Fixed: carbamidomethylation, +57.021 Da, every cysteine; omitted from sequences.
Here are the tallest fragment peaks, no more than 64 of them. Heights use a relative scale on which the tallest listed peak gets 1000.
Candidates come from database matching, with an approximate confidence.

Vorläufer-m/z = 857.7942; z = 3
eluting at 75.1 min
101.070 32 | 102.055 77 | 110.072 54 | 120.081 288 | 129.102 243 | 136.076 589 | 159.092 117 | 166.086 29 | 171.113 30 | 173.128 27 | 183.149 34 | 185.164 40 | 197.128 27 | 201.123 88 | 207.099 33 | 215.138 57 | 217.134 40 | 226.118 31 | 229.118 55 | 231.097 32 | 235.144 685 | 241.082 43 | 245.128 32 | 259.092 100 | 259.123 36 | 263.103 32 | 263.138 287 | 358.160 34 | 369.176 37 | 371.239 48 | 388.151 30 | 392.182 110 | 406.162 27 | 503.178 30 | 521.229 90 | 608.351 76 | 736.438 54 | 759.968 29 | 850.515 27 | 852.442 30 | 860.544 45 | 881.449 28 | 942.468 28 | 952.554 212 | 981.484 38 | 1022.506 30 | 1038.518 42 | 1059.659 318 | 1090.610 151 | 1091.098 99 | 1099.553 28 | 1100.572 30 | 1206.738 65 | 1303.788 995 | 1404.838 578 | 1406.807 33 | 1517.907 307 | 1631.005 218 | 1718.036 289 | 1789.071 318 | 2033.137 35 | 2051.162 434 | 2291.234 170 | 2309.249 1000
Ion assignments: 608.351 y5 | 736.438 y6 +K | 1059.659 y9 +PLL | 1206.738 y10 +F | 1303.788 y11 +P | 1404.838 y12 +T | 1517.907 y13 +L | 1631.005 y14 +L | 1718.036 y15 +S | 1789.071 y16 +A | 952.554 y17++ +D | 2051.162 y18 +F | 1090.610 y19++ +E | 2309.249 y20 +E | 263.138 b2 +YV | 392.182 b3 +E | 521.229 b4 +E | 850.515 y15-H2O++ | 2033.137 y18-H2O | 2291.234 y20-H2O | 245.128 b2-H2O | 235.144 a2 | 173.128 SL-CO internal | 197.128 LT-H2O internal | 201.123 SL internal | 215.138 LT internal | 229.118 VE internal | 231.097 EE-CO internal | 241.082 EE-H2O internal | 259.092 EE internal | 263.103 FD internal | 358.160 VEE internal | 388.151 EEF-H2O internal | 406.162 EEF internal | 102.055 imm(E) | 120.081 imm(F) | 136.076 imm(Y)
Possible identities:
1. YVEEFDASLLTPFPLLKAFKSR, 90%
Modified residues: none
Elemental formula: C123H187N27O33
Calculated mass: 2570.3785 Da
Mass error: -6.9 ppm
Share of listed intensity explained: 86%
Bond coverage: 14 of 21
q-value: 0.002

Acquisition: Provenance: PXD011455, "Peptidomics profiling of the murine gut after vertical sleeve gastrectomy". Source species: Mus musculus. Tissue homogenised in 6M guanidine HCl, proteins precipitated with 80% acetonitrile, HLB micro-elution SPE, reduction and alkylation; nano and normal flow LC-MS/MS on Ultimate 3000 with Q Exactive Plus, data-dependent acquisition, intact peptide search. Digestion enzyme: none used.